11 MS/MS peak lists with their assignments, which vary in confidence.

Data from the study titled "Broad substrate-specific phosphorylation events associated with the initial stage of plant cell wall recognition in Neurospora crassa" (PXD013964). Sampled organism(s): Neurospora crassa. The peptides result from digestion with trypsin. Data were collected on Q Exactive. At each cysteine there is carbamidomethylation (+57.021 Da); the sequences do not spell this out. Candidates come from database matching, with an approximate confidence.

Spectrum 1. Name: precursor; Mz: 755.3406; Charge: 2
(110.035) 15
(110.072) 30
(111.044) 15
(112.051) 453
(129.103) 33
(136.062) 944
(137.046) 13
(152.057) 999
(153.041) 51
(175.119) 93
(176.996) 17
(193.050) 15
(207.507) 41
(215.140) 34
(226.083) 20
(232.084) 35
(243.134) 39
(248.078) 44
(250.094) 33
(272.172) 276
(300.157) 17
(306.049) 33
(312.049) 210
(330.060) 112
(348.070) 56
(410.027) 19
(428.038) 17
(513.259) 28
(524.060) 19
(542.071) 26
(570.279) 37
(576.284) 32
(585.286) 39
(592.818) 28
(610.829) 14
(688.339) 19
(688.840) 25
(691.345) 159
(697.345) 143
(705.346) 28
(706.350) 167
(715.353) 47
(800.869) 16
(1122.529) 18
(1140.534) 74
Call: LEGSPEQSRSS[+79.9663]PR, likely or LEGSPEQSRS[+79.9663]SPR, unlikely or LEGSPEQS[+79.9663]RSSPR, unlikely
Marked peaks, assuming the first:
272.172	y2
706.350	parent-H3PO4++
175.119	y1
1140.534	b11-H3PO4
585.286	y11-H3PO4++
243.134	b2
215.140	a2
513.259	y9-H3PO4++
300.157	b3

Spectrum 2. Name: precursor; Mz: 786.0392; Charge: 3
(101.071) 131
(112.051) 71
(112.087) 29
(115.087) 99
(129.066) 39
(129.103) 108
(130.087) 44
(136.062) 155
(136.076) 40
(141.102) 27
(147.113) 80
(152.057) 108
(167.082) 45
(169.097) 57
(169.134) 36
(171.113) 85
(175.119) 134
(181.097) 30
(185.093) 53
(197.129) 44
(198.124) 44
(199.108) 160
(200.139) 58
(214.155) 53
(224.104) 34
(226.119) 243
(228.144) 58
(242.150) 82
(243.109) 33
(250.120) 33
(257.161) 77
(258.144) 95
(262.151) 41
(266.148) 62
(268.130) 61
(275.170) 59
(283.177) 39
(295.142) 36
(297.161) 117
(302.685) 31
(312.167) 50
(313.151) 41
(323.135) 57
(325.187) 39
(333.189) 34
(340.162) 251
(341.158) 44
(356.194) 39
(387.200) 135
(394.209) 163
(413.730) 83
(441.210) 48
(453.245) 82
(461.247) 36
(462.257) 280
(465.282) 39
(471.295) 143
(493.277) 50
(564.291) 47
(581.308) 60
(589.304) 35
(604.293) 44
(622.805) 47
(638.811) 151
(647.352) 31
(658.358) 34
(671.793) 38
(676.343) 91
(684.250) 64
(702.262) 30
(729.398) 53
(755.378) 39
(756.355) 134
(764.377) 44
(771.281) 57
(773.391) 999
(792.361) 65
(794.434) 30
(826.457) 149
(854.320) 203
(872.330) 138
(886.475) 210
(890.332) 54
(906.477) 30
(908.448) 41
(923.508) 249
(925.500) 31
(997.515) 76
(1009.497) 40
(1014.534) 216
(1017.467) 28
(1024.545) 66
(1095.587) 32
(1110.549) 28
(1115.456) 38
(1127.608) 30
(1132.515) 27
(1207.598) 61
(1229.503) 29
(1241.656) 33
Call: RAS[+79.9663]GSYSTPQNIQIPSQQASR, likely or RASGS[+79.9663]YSTPQNIQIPSQQASR, unlikely or RASGSY[+79.9663]STPQNIQIPSQQASR, unlikely
Marked peaks, assuming the first:
773.391	y7
340.162	internal PQN
1014.534	y9
886.475	y8
872.330	b8-H2O
387.200	y7++
175.119	y1
756.355	y7-NH3
101.071	Q immonium
676.343	y6
453.245	internal PQNI
997.515	y9-NH3
792.361	b14++
684.250	b6-H2O
581.308	internal PQNIQ
228.144	b2
771.281	b7-H2O
890.332	b8
441.210	internal TPQN
622.805	b12-H3PO4++
604.293	b6-H3PO4
262.151	y2
313.151	internal PSQ
136.076	Y immonium
356.194	internal QNI
755.378	y7-H2O
671.793	b12++
1115.456	b10
461.247	y4
295.142	internal PSQ-H2O
589.304	y5
333.189	y3
1241.656	y11
702.262	b6
1127.608	y10
112.087	R-NH3 immonium
1229.503	b11
1017.467	b10-H3PO4

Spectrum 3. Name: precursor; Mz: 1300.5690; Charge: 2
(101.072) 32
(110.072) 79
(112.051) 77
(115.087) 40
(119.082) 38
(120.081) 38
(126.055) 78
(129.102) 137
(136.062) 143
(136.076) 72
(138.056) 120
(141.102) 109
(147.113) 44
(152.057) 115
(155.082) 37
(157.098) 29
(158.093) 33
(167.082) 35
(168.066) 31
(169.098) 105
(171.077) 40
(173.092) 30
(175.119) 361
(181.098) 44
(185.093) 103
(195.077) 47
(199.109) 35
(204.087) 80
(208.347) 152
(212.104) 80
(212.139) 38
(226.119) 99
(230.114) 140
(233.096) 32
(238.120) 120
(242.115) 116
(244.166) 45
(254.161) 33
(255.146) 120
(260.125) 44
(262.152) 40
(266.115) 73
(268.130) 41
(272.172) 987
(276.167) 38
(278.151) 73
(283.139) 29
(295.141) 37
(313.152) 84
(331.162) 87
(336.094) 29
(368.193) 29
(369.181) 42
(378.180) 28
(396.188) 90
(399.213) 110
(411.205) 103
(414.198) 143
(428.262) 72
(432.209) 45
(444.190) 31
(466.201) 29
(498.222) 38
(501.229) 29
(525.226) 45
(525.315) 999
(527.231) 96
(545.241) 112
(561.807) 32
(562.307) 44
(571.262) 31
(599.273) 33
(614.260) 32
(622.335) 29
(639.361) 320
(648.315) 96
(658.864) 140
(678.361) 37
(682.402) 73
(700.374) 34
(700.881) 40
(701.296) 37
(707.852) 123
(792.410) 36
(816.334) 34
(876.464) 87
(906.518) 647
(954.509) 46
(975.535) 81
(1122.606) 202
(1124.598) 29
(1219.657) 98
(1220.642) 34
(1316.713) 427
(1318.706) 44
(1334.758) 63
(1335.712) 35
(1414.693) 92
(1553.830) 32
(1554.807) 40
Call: TSAATMSSNPGT[+79.9663]PPFS[+79.9663]PGLNPGVPR, possible or TSAATMSS[+79.9663]NPGTPPFS[+79.9663]PGLNPGVPR, unlikely or TSAATMS[+79.9663]SNPGTPPFS[+79.9663]PGLNPGVPR, unlikely
Marked peaks, assuming the first:
525.315	y5
272.172	y2
906.518	y9
1316.713	y13-H3PO4
175.119	y1
639.361	y6
1122.606	y11-H3PO4
414.198	b5-H2O
230.114	internal SAA
658.864	y13-H3PO4++
129.102	internal GV-CO
707.852	y13++
255.146	y2-NH3
242.115	b3-H2O
545.241	b6-H2O
1219.657	y12-H3PO4
1414.693	y13
331.162	b4
313.152	b4-H2O
975.535	y10-H3PO4
212.104	internal NP
428.262	y4
432.209	b5
260.125	b3
171.077	b2-H2O
120.081	F immonium
155.082	internal PG
158.093	y1-NH3
254.161	y2-H2O
233.096	internal TM
173.092	internal AT
157.098	internal GV
336.094	internal PGT[+79.9663]
622.335	y6-NH3
368.193	internal NPGV

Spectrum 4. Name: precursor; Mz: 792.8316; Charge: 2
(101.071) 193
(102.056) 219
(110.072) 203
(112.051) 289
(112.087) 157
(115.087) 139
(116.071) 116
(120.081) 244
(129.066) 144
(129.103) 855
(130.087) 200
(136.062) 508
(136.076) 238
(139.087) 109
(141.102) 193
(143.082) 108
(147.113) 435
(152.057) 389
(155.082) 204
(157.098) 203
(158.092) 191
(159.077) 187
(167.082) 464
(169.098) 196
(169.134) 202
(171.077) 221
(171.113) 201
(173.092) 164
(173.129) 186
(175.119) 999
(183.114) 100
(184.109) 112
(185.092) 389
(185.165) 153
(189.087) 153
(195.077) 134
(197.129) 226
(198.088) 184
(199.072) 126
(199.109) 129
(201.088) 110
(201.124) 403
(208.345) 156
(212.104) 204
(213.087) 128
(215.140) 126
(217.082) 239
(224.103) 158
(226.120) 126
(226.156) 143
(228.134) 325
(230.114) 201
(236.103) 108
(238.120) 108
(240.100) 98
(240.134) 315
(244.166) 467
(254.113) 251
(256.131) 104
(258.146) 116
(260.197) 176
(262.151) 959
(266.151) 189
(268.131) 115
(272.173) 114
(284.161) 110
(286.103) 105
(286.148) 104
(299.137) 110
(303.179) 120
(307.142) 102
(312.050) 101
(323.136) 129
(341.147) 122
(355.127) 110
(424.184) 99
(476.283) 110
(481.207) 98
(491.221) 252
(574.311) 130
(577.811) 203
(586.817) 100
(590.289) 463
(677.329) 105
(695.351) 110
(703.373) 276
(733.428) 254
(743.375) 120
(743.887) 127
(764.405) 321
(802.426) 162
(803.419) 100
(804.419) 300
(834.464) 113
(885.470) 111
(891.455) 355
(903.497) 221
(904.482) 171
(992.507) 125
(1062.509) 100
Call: SES[+79.9663]SLS[+79.9663]TGSLSTIR, possible or SESS[+79.9663]LS[+79.9663]TGSLSTIR, unlikely or S[+79.9663]ESSLS[+79.9663]TGSLSTIR, unlikely
Marked peaks, assuming the first:
175.119	y1
733.428	y7
217.082	b2
903.497	y9-H3PO4
102.056	E immonium
158.092	y1-NH3
112.087	R-NH3 immonium
189.087	a2
199.072	b2-H2O
834.464	y8
476.283	y4
286.103	b3-H3PO4

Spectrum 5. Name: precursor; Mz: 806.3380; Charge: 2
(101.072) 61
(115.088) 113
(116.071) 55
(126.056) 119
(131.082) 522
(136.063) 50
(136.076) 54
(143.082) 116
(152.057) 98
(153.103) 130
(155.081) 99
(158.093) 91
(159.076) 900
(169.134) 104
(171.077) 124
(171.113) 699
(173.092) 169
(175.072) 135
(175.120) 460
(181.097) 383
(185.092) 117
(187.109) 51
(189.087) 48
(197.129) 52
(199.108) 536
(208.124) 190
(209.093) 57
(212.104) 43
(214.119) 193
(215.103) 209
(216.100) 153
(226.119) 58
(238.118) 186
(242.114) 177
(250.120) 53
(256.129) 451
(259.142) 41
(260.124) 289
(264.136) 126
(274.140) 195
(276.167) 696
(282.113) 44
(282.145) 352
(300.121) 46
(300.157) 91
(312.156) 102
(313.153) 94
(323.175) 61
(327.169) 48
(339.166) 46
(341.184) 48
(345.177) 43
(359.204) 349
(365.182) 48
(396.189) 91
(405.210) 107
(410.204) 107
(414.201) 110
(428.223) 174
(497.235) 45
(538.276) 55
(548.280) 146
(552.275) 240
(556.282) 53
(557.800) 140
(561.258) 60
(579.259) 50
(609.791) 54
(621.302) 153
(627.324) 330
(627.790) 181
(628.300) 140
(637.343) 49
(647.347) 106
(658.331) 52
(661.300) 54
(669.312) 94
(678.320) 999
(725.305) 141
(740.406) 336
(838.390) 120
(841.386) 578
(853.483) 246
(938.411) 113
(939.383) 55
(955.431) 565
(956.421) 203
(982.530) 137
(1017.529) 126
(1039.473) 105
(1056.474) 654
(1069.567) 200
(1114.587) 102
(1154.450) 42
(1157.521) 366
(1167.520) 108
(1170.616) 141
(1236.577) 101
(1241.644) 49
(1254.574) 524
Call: SATPTTNYGS[+79.9663]FETR, confident
Marked peaks:
678.320	y6-H3PO4
159.076	b2
171.113	internal TP-CO
276.167	y2
1056.474	y9-H3PO4
841.386	y7-H3PO4
955.431	y8-H3PO4
199.108	internal TP
1254.574	y11-H3PO4
131.082	a2
175.120	y1
181.097	internal TP-H2O
1157.521	y10-H3PO4
282.145	internal TPT-H2O
260.124	b3
552.275	y4
627.790	y11-H3PO4++
242.114	b3-H2O
173.092	internal AT
216.100	internal TN
621.302	y5-H3PO4
414.201	internal PTTN
405.210	y3
155.081	internal AT-H2O
158.093	y1-NH3
300.157	internal TPT
136.076	Y immonium
579.259	y10-H3PO4++
339.166	b4-H2O
1154.450	y9
259.142	y2-NH3

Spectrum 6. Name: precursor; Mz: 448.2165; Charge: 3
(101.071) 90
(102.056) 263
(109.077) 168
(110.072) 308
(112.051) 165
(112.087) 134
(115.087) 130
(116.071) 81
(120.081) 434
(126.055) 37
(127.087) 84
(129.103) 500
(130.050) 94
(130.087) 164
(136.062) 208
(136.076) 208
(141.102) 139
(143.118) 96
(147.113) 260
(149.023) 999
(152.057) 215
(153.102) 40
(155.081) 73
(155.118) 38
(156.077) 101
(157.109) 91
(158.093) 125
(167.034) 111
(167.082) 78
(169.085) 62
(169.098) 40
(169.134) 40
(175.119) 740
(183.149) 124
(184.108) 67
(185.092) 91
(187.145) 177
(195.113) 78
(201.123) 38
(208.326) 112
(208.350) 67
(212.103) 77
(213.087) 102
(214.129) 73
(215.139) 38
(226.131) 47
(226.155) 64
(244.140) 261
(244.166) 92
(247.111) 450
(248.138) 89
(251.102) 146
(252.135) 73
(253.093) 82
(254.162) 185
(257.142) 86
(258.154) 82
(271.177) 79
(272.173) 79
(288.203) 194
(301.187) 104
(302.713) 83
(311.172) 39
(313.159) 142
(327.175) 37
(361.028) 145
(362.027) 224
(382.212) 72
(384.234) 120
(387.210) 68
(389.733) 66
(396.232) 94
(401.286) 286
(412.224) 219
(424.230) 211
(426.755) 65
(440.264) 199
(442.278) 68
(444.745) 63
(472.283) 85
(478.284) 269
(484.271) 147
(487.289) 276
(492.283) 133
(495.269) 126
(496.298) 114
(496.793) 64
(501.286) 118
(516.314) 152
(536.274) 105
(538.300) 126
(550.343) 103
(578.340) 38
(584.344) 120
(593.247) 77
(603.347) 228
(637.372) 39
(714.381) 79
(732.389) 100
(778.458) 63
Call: RSS[+79.9663]VTESDLLR, probable or RS[+79.9663]SVTESDLLR, unlikely
Marked peaks, assuming the first:
175.119	y1
401.286	y3
102.056	E immonium
244.140	b2
603.347	y5
288.203	y2
516.314	y4
313.159	b3-H3PO4
112.087	R-NH3 immonium
158.093	y1-NH3
732.389	y6
157.109	y1-H2O
257.142	b5-H3PO4++
271.177	y2-NH3
714.381	y6-H2O
593.247	b5-H2O
226.131	b2-H2O

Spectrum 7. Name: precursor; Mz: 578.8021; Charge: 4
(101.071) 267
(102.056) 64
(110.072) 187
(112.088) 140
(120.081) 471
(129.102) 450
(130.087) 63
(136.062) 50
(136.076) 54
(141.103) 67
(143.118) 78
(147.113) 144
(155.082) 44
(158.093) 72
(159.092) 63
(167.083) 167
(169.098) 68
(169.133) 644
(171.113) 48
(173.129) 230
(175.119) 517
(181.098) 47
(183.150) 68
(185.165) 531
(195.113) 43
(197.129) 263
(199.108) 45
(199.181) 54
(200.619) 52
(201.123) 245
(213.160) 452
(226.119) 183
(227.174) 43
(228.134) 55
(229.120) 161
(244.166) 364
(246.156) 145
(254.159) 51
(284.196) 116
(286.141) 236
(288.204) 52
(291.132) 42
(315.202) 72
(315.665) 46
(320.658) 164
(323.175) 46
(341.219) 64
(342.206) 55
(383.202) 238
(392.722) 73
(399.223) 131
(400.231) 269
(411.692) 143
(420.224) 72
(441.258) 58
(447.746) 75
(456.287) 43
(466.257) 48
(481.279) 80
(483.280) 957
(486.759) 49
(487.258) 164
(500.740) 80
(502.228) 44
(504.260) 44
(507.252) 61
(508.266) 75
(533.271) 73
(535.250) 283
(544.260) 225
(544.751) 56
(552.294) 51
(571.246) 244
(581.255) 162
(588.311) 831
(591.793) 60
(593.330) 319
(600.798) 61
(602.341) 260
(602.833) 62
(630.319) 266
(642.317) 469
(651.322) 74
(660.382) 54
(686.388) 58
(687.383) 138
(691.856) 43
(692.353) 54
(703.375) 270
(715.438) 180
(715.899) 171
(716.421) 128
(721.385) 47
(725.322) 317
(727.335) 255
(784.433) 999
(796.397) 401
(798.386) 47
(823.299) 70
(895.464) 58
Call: SRRT[+79.9663]PPPQSLTVQPVTSPQR, likely or S[+79.9663]RRTPPPQSLTVQPVTSPQR, unlikely
Marked peaks, assuming the first:
784.433	y7
483.280	b4-H3PO4
588.311	y5
175.119	y1
642.317	b11-H2O++
535.250	b9-H2O++
400.231	y3
101.071	Q immonium
383.202	y3-NH3
286.141	internal TSP
544.260	b9++
715.899	b13-H3PO4++
487.258	y4
581.255	b4
112.088	R-NH3 immonium
687.383	y6
500.740	b8++
447.746	y8-H2O++
651.322	b11++
392.722	y7++
420.224	internal PPPQ
158.093	y1-NH3
600.798	b10++
591.793	b10-H2O++
895.464	y8-NH3
692.353	b12-H2O++ 13C
200.619	y3++
691.856	b12-H2O++
291.132	b4++

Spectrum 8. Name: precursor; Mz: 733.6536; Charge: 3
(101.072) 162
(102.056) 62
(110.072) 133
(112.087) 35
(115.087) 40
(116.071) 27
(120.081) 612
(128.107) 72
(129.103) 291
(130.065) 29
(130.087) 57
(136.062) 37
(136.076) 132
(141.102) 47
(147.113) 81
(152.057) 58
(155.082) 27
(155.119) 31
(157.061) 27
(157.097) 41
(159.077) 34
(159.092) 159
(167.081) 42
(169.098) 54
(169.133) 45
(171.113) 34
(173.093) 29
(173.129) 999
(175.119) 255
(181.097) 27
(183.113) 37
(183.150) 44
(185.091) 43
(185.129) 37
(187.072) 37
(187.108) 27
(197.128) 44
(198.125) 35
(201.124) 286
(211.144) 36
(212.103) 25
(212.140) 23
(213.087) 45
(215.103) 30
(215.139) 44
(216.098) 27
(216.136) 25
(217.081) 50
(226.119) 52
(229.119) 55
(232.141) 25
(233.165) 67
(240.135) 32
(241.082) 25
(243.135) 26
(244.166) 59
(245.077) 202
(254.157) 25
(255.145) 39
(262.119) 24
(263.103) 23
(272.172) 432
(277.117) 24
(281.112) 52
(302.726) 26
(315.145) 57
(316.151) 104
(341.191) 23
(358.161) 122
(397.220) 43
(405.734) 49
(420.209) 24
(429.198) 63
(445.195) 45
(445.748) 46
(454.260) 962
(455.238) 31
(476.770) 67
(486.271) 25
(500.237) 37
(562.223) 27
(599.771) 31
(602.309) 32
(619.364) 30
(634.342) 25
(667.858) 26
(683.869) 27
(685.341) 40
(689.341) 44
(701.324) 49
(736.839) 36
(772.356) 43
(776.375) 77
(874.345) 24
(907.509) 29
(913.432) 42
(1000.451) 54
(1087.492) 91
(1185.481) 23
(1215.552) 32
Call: TVDELAAWQSSHSSFNS[+79.9663]PR, confident
Marked peaks:
173.129	a2
120.081	F immonium
272.172	y2
201.124	b2
175.119	y1
245.077	internal DE
101.072	Q immonium
159.092	W immonium
110.072	H immonium
358.161	internal DEL
316.151	b3
1087.492	y10-H3PO4
776.375	y7-H3PO4
429.198	internal DELA
102.056	E immonium
315.145	internal WQ
1000.451	y9-H3PO4
217.081	internal DE-CO
701.324	y12-H3PO4++
445.195	b4
215.139	internal EL-CO
689.341	y6-H3PO4
772.356	y14-H3PO4++
913.432	y8-H3PO4
255.145	y2-NH3
183.113	b2-H2O
185.129	internal LA
736.839	y13-H3PO4++
112.087	R-NH3 immonium
602.309	y5-H3PO4
1215.552	y11-H3PO4
455.238	y4-H3PO4
215.103	internal VD
216.098	internal QS
187.108	internal VD-CO
243.135	internal EL
874.345	y7
262.119	internal FN
1185.481	y10
341.191	y3-H3PO4

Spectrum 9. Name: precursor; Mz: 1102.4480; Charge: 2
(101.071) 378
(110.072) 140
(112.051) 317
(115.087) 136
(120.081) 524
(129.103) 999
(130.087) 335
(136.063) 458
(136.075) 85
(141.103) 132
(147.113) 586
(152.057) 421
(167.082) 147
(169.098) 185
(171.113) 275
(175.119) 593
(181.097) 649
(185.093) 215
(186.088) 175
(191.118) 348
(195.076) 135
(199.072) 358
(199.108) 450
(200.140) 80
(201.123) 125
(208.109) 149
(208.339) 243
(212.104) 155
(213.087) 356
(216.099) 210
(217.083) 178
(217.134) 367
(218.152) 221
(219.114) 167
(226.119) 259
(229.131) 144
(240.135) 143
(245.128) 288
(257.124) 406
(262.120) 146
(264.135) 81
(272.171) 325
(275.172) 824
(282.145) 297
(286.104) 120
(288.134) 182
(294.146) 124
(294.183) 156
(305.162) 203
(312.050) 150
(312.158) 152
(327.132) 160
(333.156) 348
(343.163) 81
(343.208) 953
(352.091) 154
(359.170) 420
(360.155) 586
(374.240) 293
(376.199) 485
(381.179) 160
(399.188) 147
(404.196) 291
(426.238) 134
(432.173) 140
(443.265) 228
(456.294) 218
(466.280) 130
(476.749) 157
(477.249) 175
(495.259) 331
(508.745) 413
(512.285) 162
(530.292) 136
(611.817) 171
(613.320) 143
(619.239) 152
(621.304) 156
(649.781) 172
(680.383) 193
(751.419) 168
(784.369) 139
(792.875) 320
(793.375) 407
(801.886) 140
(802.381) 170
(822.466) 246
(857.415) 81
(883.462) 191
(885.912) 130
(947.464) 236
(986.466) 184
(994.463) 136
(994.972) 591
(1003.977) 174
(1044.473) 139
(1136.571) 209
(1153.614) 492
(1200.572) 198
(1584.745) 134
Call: DTQSS[+79.9663]SPTS[+79.9663]PSFAASHLPAR, unlikely or DTQSSS[+79.9663]PTS[+79.9663]PSFAASHLPAR, unlikely or DTQSSSPT[+79.9663]S[+79.9663]PSFAASHLPAR, unlikely or DTQSS[+79.9663]S[+79.9663]PTSPSFAASHLPAR, unlikely
Marked peaks, assuming the first:
343.208	y3
175.119	y1
120.081	F immonium
1153.614	y11
101.071	Q immonium
199.072	b2-H2O
822.466	y8
456.294	y4
1136.571	y11-NH3
680.383	y6
217.083	b2
611.817	y12-H3PO4++
751.419	y7
327.132	b3-H2O
229.131	y2-NH3
432.173	b4
110.072	H immonium

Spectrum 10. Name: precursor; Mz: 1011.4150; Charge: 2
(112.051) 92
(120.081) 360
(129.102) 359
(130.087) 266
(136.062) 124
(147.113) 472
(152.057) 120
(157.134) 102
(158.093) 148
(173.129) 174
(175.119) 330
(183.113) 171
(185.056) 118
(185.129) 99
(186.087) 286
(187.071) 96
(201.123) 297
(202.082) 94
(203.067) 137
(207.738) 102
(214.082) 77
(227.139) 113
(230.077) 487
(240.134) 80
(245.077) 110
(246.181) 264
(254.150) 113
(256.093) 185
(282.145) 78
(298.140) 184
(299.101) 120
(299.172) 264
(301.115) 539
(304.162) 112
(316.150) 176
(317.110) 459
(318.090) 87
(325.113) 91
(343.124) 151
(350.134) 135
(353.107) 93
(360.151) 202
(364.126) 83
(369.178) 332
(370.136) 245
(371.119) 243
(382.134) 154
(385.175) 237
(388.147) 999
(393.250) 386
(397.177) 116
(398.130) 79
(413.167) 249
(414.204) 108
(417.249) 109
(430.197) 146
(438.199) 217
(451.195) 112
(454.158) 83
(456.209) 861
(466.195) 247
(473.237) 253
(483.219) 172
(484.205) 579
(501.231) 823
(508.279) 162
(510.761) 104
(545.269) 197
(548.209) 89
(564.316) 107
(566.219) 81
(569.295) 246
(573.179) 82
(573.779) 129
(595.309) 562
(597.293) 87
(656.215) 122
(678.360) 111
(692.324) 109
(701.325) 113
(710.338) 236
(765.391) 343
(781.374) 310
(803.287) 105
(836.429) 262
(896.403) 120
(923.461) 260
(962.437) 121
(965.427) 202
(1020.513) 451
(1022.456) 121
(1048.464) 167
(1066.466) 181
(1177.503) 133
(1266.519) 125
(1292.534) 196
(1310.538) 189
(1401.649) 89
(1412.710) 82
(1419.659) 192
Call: LSDNAIDET[+79.9663]SDADSDFVK, possible or LSDNAIDETS[+79.9663]DADSDFVK, possible
Marked peaks, assuming the first:
388.147	internal SDNA
501.231	b5
484.205	b5-NH3
595.309	y5
301.115	internal DNA
147.113	y1
317.110	internal SDN
393.250	y3
120.081	F immonium
129.102	y1-H2O
781.374	y7
201.123	b2
130.087	y1-NH3
246.181	y2
299.172	internal NAI
473.237	a5
413.167	b4-NH3
710.338	y6
965.427	y9-H2O
1310.538	y12-H3PO4
298.140	b3-H2O
1066.466	y10-H3PO4
316.150	b3
173.129	a2
483.219	b5-H2O
183.113	b2-H2O
508.279	y4
430.197	b4
350.134	internal SDF
962.437	parent-H3PO4++
299.101	internal SDN-H2O
896.403	y8
692.324	y6-H2O
597.293	b6-NH3

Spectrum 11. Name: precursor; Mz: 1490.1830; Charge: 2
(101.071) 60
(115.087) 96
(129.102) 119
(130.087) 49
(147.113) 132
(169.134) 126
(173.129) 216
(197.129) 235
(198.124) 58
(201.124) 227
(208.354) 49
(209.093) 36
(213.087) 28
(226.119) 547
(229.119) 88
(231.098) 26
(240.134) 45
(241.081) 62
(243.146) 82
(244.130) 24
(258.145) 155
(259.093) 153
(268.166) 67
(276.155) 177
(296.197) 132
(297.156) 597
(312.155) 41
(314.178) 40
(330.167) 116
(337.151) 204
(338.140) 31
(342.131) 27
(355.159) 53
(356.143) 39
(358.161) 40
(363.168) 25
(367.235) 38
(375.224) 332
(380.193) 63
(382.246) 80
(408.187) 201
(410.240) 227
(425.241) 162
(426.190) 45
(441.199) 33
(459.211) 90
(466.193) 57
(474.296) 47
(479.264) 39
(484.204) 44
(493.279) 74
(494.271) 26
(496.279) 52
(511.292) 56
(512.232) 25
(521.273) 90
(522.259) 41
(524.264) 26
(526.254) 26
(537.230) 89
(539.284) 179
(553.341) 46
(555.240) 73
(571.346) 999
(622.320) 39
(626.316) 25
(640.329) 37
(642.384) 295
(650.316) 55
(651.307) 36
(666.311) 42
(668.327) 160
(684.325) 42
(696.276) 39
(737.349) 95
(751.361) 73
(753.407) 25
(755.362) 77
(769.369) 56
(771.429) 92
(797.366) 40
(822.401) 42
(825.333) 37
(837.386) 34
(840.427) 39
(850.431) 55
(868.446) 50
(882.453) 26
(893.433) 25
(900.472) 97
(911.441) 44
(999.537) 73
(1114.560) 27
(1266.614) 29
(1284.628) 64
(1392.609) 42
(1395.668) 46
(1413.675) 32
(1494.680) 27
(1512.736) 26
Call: TVEEPQALEETAAVETS[+79.9663]DVEEAPVVEK, possible or TVEEPQALEETAAVET[+79.9663]SDVEEAPVVEK, possible
Marked peaks, assuming the first:
571.346	y5
297.156	internal PQA
226.119	internal PQ
375.224	y3
642.384	y6
197.129	internal PV
410.240	internal PQAL
201.124	b2
173.129	a2
539.284	internal PQALE
276.155	y2
425.241	internal PVVE
668.327	internal PQALEE
258.145	y2-H2O
259.093	internal EE
147.113	y1
296.197	internal PVV
169.134	internal PV-CO
129.102	y1-H2O
330.167	b3
900.472	y8
737.349	b7-H2O
771.429	y7
459.211	b4
229.119	internal VE
755.362	b7
999.537	y9
268.166	internal APV
1284.628	y12-H3PO4
241.081	internal EE-H2O
101.071	Q immonium
198.124	internal PQ-CO
850.431	b8-H2O
868.446	b8
130.087	y1-NH3
474.296	y4
553.341	y5-H2O
484.204	internal EEPQ
684.325	b6
666.311	b6-H2O
312.155	b3-H2O
358.161	internal VEE
367.235	internal APVV
441.199	b4-H2O
1413.675	y13-H3PO4
213.087	internal ET-H2O
1114.560	y10
231.098	internal ET
882.453	y8-H2O
1512.736	y14-H3PO4
753.407	y7-H2O
244.130	internal TAA